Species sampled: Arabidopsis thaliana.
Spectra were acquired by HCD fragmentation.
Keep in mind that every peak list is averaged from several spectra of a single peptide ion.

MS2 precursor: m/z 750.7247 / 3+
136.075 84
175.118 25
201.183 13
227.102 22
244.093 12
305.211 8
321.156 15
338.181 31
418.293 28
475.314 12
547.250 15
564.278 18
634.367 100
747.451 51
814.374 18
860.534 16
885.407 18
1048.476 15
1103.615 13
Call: [iTRAQ8plex]-LTDLLQDVYASYPEYR, probability 99%
Formula: C96[13C]7H156N23[15N]O32 | Calculated monoisotopic mass: 2249.1523 Da | Backbone bonds with an ion: 11 of 15 | From protein: Alpha-glucan water dikinase 1, chloroplastic (GWD1, Q9SAC6) | Location: 569-584 | Taxon: Arabidopsis thaliana | Order taken from the database: T2-D3, Q6-D7, S11-Y12, P13-E14
Explained peaks:
- Y immonium, 136.075
- y1+, 175.118
- internal PE, 227.102
- internal QD, 244.093
- cleaved tag, 305.211
- y2-NH3+, 321.156
- y2+, 338.181
- b1+, 418.293
- y4-NH3+, 547.250
- y4+, 564.278
- b3+, 634.367
- b4+, 747.451
- y6+, 814.374
- b5+, 860.534
- y7+, 885.407
- y8+, 1048.476
- b7+, 1103.615